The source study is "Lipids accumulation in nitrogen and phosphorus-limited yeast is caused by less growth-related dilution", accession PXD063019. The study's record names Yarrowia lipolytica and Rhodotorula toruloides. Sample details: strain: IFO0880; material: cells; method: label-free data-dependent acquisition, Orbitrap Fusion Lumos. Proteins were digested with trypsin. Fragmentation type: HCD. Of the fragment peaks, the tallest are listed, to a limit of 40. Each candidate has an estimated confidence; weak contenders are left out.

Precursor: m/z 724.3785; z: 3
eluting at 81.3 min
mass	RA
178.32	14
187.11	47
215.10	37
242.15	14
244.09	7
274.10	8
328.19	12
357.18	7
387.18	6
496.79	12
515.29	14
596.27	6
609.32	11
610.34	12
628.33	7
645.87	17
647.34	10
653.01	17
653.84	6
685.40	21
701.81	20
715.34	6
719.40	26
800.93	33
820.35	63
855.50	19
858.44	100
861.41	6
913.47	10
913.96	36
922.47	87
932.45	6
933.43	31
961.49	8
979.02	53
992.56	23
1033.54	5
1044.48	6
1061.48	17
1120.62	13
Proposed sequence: DVLQDYFAVQHGIGLPATAR
Estimated probability: 99%
Close rivals: none in contention
Modifications: none
Molecular formula: C98H151N27O29
Calculated monoisotopic mass: 2170.1171 Da
Share of listed intensity explained: 71%
Backbone bonds with an ion: 11 of 19
Order taken from the database: D1-V2, A8-V9, G12-I13, G14-L15, P16-R20
Annotated peaks: 515.29 = y5 | 685.40 = y7 | 855.50 = y9 | 992.56 = y10 | 496.79 = y10 2+ | 1120.62 = y11 | 645.87 = y13 2+ | 719.40 = y14 2+ | 800.93 = y15 2+ | 858.44 = y16 2+ | 922.47 = y17 2+ | 979.02 = y18 2+ | 653.01 = y18 3+ | 215.10 = b2 | 328.19 = b3 | 913.47 = y17-H2O 2+ | 913.96 = y17-NH3 2+ | 187.11 = a2 | 242.15 = LQ internal | 244.09 = QD internal | 357.18 = LQD internal